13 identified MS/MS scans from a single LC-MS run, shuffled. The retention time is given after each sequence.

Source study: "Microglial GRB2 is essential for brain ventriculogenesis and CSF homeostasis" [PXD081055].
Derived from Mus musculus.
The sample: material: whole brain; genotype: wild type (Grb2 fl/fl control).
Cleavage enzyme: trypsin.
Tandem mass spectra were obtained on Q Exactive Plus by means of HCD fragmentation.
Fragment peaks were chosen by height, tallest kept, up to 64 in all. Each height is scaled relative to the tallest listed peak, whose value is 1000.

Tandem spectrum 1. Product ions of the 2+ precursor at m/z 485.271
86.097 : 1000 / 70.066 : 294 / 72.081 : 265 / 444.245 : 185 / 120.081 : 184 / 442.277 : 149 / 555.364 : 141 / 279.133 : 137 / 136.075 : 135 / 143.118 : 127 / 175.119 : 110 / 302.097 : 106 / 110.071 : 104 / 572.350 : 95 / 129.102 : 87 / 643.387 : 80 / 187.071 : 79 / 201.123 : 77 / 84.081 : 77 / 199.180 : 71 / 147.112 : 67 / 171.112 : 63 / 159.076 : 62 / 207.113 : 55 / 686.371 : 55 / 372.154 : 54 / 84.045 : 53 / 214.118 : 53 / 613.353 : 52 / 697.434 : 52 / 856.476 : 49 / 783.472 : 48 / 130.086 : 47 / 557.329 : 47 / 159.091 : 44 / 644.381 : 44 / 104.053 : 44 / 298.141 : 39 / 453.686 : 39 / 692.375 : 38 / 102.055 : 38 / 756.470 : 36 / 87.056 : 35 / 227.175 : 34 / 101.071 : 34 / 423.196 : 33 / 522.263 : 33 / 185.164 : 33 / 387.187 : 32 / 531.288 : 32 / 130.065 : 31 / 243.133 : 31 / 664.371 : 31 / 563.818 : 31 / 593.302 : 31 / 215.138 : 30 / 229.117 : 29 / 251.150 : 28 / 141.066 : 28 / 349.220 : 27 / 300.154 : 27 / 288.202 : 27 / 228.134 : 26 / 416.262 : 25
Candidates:
  GEDILGPLR	0.99
Annotated peaks:
- imm P, 70.066
- imm E-H2O, 84.045
- imm L/I, 86.097
- imm E, 102.055
- a2, 159.076
- y1, 175.119
- b2, 187.071
- y2, 288.202
- b3, 302.097
- y4, 442.277
- y5, 555.364
- y7, 783.472
Recorded at 84.4 min

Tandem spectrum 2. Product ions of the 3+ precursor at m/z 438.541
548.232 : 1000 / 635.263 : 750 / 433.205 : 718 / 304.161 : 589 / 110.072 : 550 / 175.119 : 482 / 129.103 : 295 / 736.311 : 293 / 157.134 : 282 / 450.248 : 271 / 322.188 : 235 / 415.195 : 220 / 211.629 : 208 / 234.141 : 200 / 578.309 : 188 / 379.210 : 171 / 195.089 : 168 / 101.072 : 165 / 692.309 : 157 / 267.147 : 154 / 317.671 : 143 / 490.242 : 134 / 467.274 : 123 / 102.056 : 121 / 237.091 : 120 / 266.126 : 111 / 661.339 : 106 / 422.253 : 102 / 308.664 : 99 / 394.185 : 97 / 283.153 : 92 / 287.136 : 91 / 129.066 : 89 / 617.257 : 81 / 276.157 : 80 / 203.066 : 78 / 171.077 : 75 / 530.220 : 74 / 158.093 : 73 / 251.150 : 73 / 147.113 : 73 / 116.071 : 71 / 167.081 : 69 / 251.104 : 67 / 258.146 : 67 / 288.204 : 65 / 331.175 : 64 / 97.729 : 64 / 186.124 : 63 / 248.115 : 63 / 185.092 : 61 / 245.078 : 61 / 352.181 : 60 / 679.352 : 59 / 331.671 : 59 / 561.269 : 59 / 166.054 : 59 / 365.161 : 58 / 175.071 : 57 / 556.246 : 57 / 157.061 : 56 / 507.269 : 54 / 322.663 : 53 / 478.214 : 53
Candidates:
  ALHGAQTSDEER	0.99
Annotated peaks:
- imm Q, 101.072
- imm E, 102.056
- imm H, 110.072
- internal GA, 129.066
- a2, 157.134
- y1-NH3, 158.093
- internal SD-CO, 175.071
- y1, 175.119
- internal HG, 195.089
- internal SD, 203.066
- internal DE, 245.078
- internal LH, 251.150
- internal HGA, 266.126
- y2-NH3, 287.136
- y2, 304.161
- b3, 322.188
- b7-H2O++, 331.175
- b7-NH3++, 331.671
- b4, 379.210
- internal HGAQ, 394.185
- y3-H2O, 415.195
- a5, 422.253
- y3, 433.205
- b5, 450.248
- y4-H2O, 530.220
- y4, 548.232
- y10-H2O++, 556.246
- b6, 578.309
- y5-H2O, 617.257
- y5, 635.263
- b7-H2O, 661.339
- b7, 679.352
- y6, 736.311
Recorded at 17.6 min

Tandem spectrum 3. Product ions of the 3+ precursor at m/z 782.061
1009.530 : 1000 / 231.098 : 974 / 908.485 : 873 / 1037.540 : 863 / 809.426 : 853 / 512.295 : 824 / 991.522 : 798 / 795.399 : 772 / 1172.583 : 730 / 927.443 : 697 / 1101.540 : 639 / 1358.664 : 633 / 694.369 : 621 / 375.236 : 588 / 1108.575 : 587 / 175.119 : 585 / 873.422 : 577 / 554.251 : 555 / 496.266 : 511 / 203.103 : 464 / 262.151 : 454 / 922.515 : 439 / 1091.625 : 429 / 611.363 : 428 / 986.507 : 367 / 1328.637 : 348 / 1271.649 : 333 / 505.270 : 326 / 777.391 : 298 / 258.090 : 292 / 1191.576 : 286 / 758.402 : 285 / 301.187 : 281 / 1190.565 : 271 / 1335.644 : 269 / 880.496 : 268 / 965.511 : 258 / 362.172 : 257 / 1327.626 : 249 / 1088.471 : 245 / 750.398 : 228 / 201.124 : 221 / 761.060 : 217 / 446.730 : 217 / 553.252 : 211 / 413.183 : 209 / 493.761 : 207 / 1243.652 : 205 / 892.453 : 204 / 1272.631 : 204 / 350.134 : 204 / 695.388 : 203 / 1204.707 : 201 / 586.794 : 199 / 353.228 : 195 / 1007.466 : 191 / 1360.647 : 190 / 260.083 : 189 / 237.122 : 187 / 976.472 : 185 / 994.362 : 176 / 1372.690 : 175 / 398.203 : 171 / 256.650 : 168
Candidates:
  VPRPEDTLTYADLDM[Oxidation]VHLSR	0.99
Annotated peaks:
- y1, 175.119
- internal LS, 201.124
- y4++, 256.650
- y2, 262.151
- internal YAD, 350.134
- b3, 353.228
- y3, 375.236
- b7++, 398.203
- y8++, 493.761
- b9-H2O++, 496.266
- b9++, 505.270
- y4, 512.295
- b10++, 586.794
- y5, 611.363
- y6, 758.402
- b7-H2O, 777.391
- b7, 795.399
- y7-CH4SO, 809.426
- y7, 873.422
- a8, 880.496
- b8, 908.485
- y8-CH4SO, 922.515
- b17-H2O++, 976.472
- y8, 986.507
- b9-H2O, 991.522
- b9, 1009.530
- y9-CH4SO, 1037.540
- y9, 1101.540
- y10-CH4SO, 1108.575
- b10, 1172.583
- b11, 1243.652
- y11, 1335.644
- b12, 1358.664
- y12-CH4SO, 1372.690
Recorded at 102.1 min

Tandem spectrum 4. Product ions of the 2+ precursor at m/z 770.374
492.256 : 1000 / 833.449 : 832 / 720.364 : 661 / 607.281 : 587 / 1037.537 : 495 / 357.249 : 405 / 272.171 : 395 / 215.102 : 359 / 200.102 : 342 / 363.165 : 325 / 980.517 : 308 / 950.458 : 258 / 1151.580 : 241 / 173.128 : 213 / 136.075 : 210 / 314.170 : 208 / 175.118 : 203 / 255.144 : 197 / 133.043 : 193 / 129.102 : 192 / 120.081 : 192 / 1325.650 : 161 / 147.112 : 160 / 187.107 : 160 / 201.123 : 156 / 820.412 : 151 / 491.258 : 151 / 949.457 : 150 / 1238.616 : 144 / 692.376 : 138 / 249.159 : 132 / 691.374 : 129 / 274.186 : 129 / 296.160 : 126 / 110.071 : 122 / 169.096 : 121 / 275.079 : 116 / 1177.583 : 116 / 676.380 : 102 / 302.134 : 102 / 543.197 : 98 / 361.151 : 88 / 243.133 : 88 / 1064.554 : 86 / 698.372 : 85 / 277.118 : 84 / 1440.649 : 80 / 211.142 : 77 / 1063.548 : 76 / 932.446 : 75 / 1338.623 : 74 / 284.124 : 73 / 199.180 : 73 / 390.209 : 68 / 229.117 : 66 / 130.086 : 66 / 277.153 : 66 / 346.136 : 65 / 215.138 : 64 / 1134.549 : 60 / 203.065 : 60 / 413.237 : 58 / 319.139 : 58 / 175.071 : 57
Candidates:
  VDSSNGFLIDGYPR	0.99
Annotated peaks:
- imm F, 120.081
- imm Y, 136.075
- internal SS, 175.071
- y1, 175.118
- a2, 187.107
- internal DS, 203.065
- b2, 215.102
- internal ID, 229.117
- y2-NH3, 255.144
- y2, 272.171
- b3-H2O, 284.124
- b3, 302.134
- internal NGF, 319.139
- internal SSNG, 346.136
- y4, 492.256
- b6-NH3, 543.197
- y5, 607.281
- y6, 720.364
- y7, 833.449
- y8, 980.517
- y9, 1037.537
- y10-NH3, 1134.549
- y10, 1151.580
- y11, 1238.616
- y12, 1325.650
Probably mixed in: SLC[Carbamidomethyl]NLEESITSAGR/2 at m/z 768.87, with b2 201.123, b3 361.151, y4 390.209, y5 491.258, y7 691.374, y8 820.412, y9 949.457
Recorded at 97.2 min

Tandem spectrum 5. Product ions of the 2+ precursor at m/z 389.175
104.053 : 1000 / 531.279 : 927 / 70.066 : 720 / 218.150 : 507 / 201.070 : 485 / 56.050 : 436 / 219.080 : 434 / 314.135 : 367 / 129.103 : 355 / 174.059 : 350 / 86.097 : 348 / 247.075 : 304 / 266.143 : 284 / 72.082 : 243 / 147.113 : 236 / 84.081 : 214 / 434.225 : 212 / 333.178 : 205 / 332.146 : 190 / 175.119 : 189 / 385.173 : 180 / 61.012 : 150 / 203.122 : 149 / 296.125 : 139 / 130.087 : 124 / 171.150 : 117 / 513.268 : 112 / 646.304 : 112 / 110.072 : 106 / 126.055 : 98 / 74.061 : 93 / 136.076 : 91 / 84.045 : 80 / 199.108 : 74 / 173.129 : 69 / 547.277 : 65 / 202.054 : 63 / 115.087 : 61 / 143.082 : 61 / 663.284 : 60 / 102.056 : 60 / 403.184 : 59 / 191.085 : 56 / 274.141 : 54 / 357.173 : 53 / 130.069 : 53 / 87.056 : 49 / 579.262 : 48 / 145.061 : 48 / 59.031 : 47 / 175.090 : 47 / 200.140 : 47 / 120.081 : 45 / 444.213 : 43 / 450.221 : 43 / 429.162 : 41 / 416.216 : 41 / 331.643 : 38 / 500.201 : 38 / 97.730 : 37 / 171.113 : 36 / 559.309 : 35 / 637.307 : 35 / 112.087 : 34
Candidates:
  MDPTDAK	0.99
Annotated peaks:
- imm P, 70.066
- imm T, 74.061
- imm K-NH3, 84.081
- imm M, 104.053
- y1-H2O, 129.103
- y1-NH3, 130.087
- y1, 147.113
- internal PT-CO, 171.113
- internal PT, 199.108
- y2-H2O, 200.140
- y2, 218.150
- a2, 219.080
- b2, 247.075
- y5++, 266.143
- internal DPT-H2O, 296.125
- internal DPT, 314.135
- y3, 333.178
- internal PTDA, 385.173
- y4-H2O, 416.216
- internal DPTD, 429.162
- y4, 434.225
- y5-H2O, 513.268
- y5, 531.279
- y6, 646.304
Recorded at 19.1 min

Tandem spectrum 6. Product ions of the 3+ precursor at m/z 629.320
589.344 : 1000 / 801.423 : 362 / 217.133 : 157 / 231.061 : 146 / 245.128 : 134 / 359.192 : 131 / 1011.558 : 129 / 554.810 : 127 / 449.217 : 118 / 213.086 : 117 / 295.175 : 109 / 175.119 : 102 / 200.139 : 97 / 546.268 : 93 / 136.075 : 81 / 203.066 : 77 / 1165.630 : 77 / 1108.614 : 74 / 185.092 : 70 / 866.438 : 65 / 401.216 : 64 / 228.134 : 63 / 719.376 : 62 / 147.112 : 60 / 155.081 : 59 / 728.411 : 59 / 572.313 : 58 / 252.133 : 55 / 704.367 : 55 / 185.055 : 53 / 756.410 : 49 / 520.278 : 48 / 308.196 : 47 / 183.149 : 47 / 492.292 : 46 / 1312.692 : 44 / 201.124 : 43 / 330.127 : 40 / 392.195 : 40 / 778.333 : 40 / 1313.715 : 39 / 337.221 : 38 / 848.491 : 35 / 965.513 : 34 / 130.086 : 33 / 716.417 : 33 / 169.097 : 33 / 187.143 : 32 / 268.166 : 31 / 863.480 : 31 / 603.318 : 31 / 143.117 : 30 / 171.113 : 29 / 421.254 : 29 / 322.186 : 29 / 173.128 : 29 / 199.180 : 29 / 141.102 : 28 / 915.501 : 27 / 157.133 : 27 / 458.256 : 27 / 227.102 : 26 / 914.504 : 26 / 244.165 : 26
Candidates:
  DDVPFFGPPLPDPAVFR	0.99
Annotated peaks:
- internal PA-CO, 141.102
- internal AV-CO, 143.117
- internal GP, 155.081
- internal PA, 169.097
- internal AV, 171.113
- y1, 175.119
- internal PD-CO, 185.092
- a2, 203.066
- internal PD, 213.086
- internal PF-CO, 217.133
- b2, 231.061
- internal PF, 245.128
- internal GPP, 252.133
- internal PAV, 268.166
- y5++, 295.175
- internal PPL, 308.196
- y2, 322.186
- b3, 330.127
- internal PFF, 392.195
- y7++, 401.216
- y3, 421.254
- internal PFFG, 449.217
- y4, 492.292
- internal PPLPD, 520.278
- internal PFFGP, 546.268
- y10++, 554.810
- y5-NH3, 572.313
- y5, 589.344
- y6, 704.367
- b7, 778.333
- y7, 801.423
- y8, 914.504
- y8 M+1, 915.501
- y9, 1011.558
- y10, 1108.614
- y11, 1165.630
- y12, 1312.692
Recorded at 157.9 min

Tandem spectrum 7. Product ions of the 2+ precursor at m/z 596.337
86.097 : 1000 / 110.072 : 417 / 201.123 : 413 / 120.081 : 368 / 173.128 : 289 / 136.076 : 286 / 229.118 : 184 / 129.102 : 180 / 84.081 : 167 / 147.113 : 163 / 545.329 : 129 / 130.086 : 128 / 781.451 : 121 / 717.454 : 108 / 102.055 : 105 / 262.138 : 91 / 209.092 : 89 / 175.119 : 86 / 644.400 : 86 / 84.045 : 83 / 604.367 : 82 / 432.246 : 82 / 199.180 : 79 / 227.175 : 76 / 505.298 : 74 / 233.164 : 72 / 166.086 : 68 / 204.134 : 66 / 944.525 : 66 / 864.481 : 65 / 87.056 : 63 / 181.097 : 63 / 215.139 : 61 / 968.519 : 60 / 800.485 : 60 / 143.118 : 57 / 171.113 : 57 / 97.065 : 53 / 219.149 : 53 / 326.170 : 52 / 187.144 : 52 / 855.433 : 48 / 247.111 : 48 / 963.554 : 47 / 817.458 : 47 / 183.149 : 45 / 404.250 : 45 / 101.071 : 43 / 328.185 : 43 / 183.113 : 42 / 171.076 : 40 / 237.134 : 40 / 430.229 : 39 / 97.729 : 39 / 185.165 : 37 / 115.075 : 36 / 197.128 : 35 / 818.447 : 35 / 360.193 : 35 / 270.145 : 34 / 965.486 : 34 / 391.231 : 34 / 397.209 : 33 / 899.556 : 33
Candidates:
  DIVM[Oxidation]LVTSLGK	0.99
Annotated peaks:
- imm K-NH3, 84.081
- imm L/I, 86.097
- y1-H2O, 129.102
- y1-NH3, 130.086
- y1, 147.113
- a2, 201.123
- y2, 204.134
- b2, 229.118
- b3, 328.185
- internal IVM[Oxidation], 360.193
- y4, 404.250
- y5, 505.298
- y6, 604.367
- y7, 717.454
- y8-CH4SO, 800.485
- y8, 864.481
- y9-CH4SO, 899.556
- y9, 963.554
Recorded at 136.8 min

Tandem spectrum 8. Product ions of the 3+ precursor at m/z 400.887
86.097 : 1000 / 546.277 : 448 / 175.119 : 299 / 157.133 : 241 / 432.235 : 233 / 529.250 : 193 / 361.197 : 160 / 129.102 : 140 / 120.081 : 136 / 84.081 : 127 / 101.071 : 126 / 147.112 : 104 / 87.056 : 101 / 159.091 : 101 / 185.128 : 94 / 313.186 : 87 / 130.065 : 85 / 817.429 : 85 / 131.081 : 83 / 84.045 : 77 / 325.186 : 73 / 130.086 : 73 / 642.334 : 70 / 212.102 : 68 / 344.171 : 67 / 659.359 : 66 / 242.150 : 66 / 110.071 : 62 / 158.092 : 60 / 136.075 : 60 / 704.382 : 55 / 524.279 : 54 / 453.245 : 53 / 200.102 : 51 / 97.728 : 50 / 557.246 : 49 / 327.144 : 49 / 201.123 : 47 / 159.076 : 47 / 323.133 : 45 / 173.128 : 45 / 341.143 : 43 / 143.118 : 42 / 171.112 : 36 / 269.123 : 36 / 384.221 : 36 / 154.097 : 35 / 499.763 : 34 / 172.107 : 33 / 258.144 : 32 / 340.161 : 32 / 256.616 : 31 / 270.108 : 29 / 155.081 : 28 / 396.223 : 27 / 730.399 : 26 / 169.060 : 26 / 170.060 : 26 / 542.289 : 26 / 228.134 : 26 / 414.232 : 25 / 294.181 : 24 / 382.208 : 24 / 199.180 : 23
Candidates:
  ALQASALNAWR	0.99
Annotated peaks:
- imm Q-NH3, 84.045
- imm L/I, 86.097
- imm N, 87.056
- imm Q, 101.071
- internal AS-CO, 131.081
- a2, 157.133
- y1-NH3, 158.092
- internal AS, 159.076
- imm W, 159.091
- internal QA-CO, 172.107
- y1, 175.119
- b2, 185.128
- internal QA, 200.102
- internal LN, 228.134
- internal LQ, 242.150
- b3, 313.186
- y2-NH3, 344.171
- y2, 361.197
- b4, 384.221
- y3, 432.235
- b5-H2O, 453.245
- y9-H2O++, 499.763
- b6-H2O, 524.279
- y4-NH3, 529.250
- b6, 542.289
- y4, 546.277
- y5-NH3, 642.334
- y5, 659.359
- y6, 730.399
- y7, 817.429
Recorded at 85.1 min

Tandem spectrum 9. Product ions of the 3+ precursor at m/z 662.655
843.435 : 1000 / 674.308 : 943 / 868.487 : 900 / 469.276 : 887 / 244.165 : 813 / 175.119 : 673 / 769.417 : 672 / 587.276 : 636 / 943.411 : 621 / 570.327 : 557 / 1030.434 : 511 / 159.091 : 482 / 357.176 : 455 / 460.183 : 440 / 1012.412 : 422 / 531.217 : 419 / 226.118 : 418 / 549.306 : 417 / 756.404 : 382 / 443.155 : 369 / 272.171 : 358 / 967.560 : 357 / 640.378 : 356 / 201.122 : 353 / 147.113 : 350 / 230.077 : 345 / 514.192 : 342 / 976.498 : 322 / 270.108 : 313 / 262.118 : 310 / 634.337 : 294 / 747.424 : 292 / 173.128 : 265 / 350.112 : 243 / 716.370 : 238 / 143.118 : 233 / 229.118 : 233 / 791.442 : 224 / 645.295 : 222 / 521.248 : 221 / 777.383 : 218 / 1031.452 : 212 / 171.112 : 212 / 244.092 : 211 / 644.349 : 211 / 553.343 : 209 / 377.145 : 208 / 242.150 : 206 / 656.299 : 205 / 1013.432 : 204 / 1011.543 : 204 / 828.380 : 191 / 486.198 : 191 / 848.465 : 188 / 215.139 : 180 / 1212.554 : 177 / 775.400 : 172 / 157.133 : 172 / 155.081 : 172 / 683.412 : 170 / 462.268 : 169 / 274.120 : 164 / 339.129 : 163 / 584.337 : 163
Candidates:
  RSEVDSPGDSLSWTPQPK	0.99
Annotated peaks:
- y1, 147.113
- imm W, 159.091
- y2, 244.165
- internal PGD, 270.108
- y4, 469.276
- y5, 570.327
- b5, 587.276
- b6-H2O, 656.299
- b6, 674.308
- y6, 756.404
- b8, 828.380
- y7, 843.435
- b9, 943.411
- b10, 1030.434
- b12-H2O, 1212.554
Recorded at 72.3 min

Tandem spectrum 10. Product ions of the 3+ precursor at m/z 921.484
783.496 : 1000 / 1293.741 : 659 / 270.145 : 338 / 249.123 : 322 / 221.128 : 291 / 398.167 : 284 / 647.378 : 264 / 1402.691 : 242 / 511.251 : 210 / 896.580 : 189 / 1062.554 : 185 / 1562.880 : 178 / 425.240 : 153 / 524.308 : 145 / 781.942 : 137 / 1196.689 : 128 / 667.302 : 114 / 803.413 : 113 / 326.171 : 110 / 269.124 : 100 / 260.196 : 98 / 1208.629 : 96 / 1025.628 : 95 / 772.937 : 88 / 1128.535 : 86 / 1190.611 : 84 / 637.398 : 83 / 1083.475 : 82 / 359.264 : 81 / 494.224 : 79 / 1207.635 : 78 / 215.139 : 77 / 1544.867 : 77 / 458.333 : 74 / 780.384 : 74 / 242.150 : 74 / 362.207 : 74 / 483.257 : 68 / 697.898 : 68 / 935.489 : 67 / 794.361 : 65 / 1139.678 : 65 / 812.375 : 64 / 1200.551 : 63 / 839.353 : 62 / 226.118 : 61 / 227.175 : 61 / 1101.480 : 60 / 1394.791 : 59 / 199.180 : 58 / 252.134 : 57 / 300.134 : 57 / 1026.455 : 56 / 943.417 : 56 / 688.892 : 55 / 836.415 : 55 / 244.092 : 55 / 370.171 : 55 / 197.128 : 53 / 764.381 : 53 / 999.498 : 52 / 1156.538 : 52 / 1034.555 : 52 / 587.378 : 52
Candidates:
  TFITSDFMTGVPATPGNEIPVEVVLK	0.99
Annotated peaks:
- internal VP, 197.128
- internal IT, 215.139
- a2, 221.128
- internal NE, 244.092
- b2, 249.123
- internal PAT-H2O, 252.134
- y2, 260.196
- internal PGN, 269.124
- internal PAT, 270.145
- internal PVE, 326.171
- y3, 359.264
- b3, 362.207
- internal TPGN, 370.171
- internal PGNE, 398.167
- internal PVEV, 425.240
- y4, 458.333
- internal PGNEI, 511.251
- internal PVEVV, 524.308
- y5, 587.378
- y12++, 647.378
- y13-H2O++, 688.892
- y13++, 697.898
- y15-H2O++, 772.937
- y15++, 781.942
- y7, 783.496
- b7-H2O, 794.361
- b7, 812.375
- y8, 896.580
- b8, 943.417
- y9, 1025.628
- b9-H2O, 1026.455
- b10-H2O, 1083.475
- b10, 1101.480
- y10, 1139.678
- y11, 1196.689
- b11, 1200.551
- y12, 1293.741
- y13, 1394.791
- y15-H2O, 1544.867
- y15, 1562.880
Recorded at 157.5 min

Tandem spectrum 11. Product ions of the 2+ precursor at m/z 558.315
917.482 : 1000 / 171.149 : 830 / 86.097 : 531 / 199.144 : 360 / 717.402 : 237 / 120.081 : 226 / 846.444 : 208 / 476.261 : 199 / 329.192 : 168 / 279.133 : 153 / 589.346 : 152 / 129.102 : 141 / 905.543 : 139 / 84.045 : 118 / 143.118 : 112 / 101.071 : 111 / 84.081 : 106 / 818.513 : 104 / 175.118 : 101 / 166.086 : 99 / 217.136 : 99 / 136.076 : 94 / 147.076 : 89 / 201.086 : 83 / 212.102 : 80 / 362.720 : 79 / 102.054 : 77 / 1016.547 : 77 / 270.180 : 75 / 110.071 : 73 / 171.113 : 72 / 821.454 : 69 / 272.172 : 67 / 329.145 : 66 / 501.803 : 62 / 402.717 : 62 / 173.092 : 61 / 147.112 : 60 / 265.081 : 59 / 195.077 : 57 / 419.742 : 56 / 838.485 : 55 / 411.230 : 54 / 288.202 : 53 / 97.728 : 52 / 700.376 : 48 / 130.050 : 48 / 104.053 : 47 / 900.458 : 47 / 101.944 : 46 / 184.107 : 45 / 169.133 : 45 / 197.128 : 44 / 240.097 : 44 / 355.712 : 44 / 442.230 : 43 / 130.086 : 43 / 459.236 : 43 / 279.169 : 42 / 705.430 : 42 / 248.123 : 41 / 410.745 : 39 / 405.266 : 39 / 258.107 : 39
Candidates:
  VVAEQLFGPR	0.99
Annotated peaks:
- imm E-H2O, 84.045
- imm L/I, 86.097
- imm Q, 101.071
- imm E, 102.054
- imm F, 120.081
- internal VA-CO, 143.118
- internal VA, 171.113
- a2, 171.149
- internal AE-CO, 173.092
- y1, 175.118
- b2, 199.144
- internal AE, 201.086
- internal EQ-H2O, 240.097
- internal EQ, 258.107
- b3, 270.180
- y2, 272.172
- internal AEQ, 329.145
- y3, 329.192
- internal AEQL, 442.230
- y4-NH3, 459.236
- y4, 476.261
- y5, 589.346
- y6-NH3, 700.376
- y6, 717.402
- y7, 846.444
- y8-NH3, 900.458
- y8, 917.482
- y9, 1016.547
Recorded at 80.8 min

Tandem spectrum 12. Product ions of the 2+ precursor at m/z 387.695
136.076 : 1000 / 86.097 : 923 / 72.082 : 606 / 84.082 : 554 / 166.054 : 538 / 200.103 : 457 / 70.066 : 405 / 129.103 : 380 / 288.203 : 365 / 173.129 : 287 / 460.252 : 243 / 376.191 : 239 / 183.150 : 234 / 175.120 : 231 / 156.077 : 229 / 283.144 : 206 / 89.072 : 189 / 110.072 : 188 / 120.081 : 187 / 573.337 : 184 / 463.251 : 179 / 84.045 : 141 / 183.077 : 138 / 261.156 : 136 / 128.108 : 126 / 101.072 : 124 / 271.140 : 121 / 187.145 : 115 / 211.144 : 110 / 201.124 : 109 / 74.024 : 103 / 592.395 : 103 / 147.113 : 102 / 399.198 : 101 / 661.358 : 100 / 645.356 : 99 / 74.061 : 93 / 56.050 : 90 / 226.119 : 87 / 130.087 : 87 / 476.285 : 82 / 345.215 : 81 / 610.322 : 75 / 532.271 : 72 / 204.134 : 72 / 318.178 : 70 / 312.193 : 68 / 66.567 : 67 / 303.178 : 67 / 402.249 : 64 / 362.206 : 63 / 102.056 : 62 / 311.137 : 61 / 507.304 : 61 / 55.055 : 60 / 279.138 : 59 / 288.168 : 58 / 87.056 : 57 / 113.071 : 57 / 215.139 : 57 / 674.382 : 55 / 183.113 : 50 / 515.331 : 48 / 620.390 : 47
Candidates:
  AQAQPIM[Oxidation]	0.99
Annotated peaks:
- imm P, 70.066
- imm Q-NH3, 84.045
- imm L/I, 86.097
- imm Q, 101.072
- y1-CH4SO, 102.056
- y1, 166.054
- b2-NH3, 183.077
- b2, 200.103
- y2-CH4SO, 215.139
- b3, 271.140
- y2, 279.138
- y3-CH4SO, 312.193
- y3, 376.191
- b4, 399.198
Probably mixed in: VTLAANGK/2 at m/z 387.23, with y1 147.113, b2 201.124, y2 204.134, y3 318.178, y5 460.252, y6 573.337, y7 674.382
Recorded at 24.0 min

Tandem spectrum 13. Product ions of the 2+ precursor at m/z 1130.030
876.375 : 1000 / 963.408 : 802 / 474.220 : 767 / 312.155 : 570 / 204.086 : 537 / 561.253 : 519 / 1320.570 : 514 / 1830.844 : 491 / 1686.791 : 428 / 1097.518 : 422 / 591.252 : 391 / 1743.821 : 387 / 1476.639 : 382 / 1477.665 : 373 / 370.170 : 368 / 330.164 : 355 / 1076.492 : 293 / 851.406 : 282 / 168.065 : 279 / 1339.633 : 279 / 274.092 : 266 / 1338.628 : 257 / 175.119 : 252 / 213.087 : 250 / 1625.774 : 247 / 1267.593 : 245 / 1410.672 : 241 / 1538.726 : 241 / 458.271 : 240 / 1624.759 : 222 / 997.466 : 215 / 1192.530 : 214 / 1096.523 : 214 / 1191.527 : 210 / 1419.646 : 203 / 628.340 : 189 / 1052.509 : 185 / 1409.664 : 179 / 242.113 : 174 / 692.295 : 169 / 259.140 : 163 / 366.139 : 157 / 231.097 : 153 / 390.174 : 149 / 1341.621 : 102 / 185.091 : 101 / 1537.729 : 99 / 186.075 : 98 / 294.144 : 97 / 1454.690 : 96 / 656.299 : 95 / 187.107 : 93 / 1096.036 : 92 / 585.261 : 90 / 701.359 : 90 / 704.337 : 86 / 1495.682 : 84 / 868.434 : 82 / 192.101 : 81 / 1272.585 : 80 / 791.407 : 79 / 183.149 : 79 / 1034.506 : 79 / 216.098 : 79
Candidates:
  ETVVSGPLGVEDISPSMSPDDK	0.90
Annotated peaks:
- internal SP, 185.091
- internal VS, 187.107
- b2-H2O, 213.087
- b2, 231.097
- internal SGP, 242.113
- b3-H2O, 312.155
- b3, 330.164
- y4, 474.220
- y5, 561.253
- y6, 692.295
- y8, 876.375
- y9, 963.408
- y10, 1076.492
- y11, 1191.527
- y11 M+1, 1192.530
- y12, 1320.570
- y13, 1419.646
- y14, 1476.639
- y16, 1686.791
- y17, 1743.821
- y18, 1830.844
Probably mixed in: YTPSGQSGAAASESLFISNHAY/2 at m/z 1129.52, with y5 591.252, y6 704.337, y7 851.406, y11 1267.593, y12 1338.628, y13 1409.664, y15 1537.729, y16 1624.759
Recorded at 109.5 min